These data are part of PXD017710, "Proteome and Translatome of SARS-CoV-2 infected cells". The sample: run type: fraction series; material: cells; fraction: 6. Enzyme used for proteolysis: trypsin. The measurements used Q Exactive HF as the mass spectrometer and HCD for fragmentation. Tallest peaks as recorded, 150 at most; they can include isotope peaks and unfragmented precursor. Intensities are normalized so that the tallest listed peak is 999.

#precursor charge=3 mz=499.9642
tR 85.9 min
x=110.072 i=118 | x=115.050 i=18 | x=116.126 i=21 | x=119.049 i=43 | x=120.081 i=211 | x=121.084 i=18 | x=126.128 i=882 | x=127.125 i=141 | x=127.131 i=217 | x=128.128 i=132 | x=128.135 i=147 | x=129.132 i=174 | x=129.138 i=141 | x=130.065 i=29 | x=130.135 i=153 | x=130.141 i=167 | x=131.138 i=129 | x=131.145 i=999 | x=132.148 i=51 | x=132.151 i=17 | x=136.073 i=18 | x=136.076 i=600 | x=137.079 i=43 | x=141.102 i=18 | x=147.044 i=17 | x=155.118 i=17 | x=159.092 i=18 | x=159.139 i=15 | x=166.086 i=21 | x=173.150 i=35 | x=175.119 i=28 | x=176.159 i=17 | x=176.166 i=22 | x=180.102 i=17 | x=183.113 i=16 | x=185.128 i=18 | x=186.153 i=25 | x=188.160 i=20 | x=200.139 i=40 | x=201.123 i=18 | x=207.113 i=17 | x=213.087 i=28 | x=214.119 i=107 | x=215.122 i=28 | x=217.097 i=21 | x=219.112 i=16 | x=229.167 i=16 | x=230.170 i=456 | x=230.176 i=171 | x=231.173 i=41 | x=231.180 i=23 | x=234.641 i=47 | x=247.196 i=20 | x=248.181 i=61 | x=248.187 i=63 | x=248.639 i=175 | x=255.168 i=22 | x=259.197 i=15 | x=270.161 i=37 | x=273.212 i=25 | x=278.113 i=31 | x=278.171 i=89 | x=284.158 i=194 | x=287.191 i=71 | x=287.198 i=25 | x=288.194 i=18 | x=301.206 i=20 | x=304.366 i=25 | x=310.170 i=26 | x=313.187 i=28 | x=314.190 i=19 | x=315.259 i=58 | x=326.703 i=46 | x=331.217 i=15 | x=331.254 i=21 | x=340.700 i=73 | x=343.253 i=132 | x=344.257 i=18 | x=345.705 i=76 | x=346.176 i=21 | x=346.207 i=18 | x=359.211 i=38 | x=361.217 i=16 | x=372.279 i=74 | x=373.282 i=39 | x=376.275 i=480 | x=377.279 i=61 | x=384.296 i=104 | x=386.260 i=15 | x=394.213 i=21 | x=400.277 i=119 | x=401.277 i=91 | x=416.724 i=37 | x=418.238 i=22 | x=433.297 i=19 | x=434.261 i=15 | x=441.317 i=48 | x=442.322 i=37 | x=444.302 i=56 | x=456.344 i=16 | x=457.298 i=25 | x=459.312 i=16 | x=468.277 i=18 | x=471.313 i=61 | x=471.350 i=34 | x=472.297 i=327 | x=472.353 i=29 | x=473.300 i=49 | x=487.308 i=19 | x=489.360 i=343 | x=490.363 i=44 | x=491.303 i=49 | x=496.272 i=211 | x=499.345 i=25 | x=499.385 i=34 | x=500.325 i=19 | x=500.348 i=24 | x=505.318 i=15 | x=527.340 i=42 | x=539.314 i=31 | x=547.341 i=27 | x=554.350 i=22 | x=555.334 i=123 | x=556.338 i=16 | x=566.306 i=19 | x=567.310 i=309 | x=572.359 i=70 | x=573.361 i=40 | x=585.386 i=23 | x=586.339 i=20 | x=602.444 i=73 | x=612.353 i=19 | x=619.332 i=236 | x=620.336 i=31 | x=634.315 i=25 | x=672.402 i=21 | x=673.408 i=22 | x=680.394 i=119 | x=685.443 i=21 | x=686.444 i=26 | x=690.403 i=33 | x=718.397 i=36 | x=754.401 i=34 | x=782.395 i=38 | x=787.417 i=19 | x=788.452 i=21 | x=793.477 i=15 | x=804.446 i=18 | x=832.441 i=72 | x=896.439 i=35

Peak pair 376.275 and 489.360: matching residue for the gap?
The gap equals 113.085 and corresponds to leucine or isoleucine (L/I), which has a residue mass of 113.084.

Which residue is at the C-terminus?
Lysine, written K.

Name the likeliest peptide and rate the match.
(+229.16)-LEM(+15.99)YNILK(+229.16) 99%

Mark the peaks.
ion	m/z
tag reporter	126.128
tag reporter	127.125
tag reporter	127.131
tag reporter	128.128
tag reporter	128.135
tag reporter	129.132
tag reporter	129.138
tag reporter	130.135
tag reporter	130.141
tag reporter	131.138
tag reporter	131.145
tag reporter iso1	132.148
imm. Y	136.076
imm. Y iso1	137.079
cleaved tag	230.170
cleaved tag iso1	231.173
a1+	315.259
b1+	343.253
b1+ iso1	344.257
y1+	376.275
y1+ iso1	377.279
a2+	444.302
y2-H2O+	471.350
b2+	472.297
b2+ iso1	473.300
y2+	489.360
y2+ iso1	490.363
b3-CH4SO+	555.334
b3-CH4SO+ iso1	556.338
y3+	602.444
b3+	619.332
b3+ iso1	620.336
b4-CH4SO+	718.397
a4+	754.401
b4+	782.395
b5-CH4SO+	832.441
b5+	896.439

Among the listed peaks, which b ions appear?
b1, b2, b3, b4 and b5.